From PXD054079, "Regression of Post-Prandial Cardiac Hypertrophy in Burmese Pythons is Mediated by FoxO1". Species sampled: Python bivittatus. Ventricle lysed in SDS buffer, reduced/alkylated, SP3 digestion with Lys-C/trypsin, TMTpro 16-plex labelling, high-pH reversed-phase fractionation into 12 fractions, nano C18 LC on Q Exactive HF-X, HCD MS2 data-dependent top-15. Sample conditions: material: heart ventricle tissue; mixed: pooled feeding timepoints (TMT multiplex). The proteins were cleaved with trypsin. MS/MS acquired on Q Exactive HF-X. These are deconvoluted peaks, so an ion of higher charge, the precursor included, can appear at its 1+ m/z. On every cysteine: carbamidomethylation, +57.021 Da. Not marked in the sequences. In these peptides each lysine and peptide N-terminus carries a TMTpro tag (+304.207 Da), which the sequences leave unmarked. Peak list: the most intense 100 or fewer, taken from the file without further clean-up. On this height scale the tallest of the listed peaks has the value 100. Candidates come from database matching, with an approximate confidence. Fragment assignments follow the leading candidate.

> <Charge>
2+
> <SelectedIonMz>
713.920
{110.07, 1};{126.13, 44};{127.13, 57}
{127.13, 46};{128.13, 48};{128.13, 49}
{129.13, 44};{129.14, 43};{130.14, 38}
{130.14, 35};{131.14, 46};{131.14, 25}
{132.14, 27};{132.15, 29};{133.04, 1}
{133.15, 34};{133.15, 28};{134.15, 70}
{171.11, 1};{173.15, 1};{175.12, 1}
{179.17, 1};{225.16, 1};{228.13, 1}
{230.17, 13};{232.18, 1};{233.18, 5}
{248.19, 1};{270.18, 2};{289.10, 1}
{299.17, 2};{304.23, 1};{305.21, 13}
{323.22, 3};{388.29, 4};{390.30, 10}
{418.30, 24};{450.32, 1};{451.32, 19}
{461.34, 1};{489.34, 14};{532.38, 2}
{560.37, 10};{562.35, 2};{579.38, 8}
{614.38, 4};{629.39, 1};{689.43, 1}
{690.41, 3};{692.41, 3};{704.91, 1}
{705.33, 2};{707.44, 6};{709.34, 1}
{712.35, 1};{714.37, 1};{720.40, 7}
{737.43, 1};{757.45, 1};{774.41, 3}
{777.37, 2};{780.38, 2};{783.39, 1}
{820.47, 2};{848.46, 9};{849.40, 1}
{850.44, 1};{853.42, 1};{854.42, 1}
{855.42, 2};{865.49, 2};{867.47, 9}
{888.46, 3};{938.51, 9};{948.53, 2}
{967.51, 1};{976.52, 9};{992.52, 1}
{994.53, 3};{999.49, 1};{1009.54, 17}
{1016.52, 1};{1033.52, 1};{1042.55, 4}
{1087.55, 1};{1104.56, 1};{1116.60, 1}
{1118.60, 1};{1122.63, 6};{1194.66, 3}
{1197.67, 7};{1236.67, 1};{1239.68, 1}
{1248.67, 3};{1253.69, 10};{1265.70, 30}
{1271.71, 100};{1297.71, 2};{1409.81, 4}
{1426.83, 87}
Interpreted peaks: p = 1426.83, reporter = 134.15, reporter = 127.13, reporter = 128.13, reporter = 128.13, reporter = 127.13, reporter = 131.14, reporter = 126.13, reporter = 129.13, reporter = 129.14, reporter = 130.14, reporter = 130.14, reporter = 133.15, reporter = 132.15, reporter = 133.15, reporter = 132.14, reporter = 131.14, b1 = 418.30, y1 = 451.32, y6 = 1009.54, b2 = 489.34, cleaved tag = 305.21, b3 = 560.37, a1 = 390.30, y5 = 938.51, y4 = 867.47, b6 = 976.52, b5 = 848.46, y2 = 579.38, b4 = 720.40, y3 = 707.44, a4 = 692.41, y3-NH3 = 690.41, y2-NH3 = 562.35, a5 = 820.47, a3 = 532.38, a6 = 948.53, a2 = 461.34, y3-H2O = 689.43, y4-NH3 = 850.44, y6-NH3 = 992.52, C(cam) immonium = 133.04, p-H2O++ = 704.91
Rank 1: LAACQQK 0.99
Molecular formula: C49[13C]14H109N13[15N]4O17S
Theoretical neutral mass: 1425.8259 Da
Protein: Agrin-like (LOC103057368, A0A9F3QUC3)
Protein's organism: Python bivittatus